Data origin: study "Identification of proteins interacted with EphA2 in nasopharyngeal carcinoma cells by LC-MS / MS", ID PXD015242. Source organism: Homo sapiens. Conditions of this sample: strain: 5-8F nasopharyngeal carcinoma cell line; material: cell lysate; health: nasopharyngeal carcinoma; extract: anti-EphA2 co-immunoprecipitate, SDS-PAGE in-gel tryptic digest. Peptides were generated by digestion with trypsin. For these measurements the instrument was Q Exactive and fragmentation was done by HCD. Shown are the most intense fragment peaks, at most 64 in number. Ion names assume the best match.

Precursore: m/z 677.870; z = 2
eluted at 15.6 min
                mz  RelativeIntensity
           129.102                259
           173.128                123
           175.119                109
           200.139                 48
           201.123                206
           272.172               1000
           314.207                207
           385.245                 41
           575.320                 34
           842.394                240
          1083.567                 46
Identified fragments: [(175.119, "y1 +R"), (272.172, "y2 +P"), (842.394, "y8"), (201.123, "b2 +SI"), (314.207, "b3 +L"), (385.245, "b4 +A"), (1083.567, "b11"), (173.128, "a2"), (200.139, "int AK")]
Candidates:
1. SILAKPSSSPDPR - secure
Chemical formula: C58H99N17O20; Theoretical neutral mass: 1353.7252 Da; Explained intensity: 87%; Backbone bonds with an ion: 6 of 12; Organism: Homo sapiens; Measured neutral mass: 1353.725 Da; Order taken from the database: S1-I2, P6-D11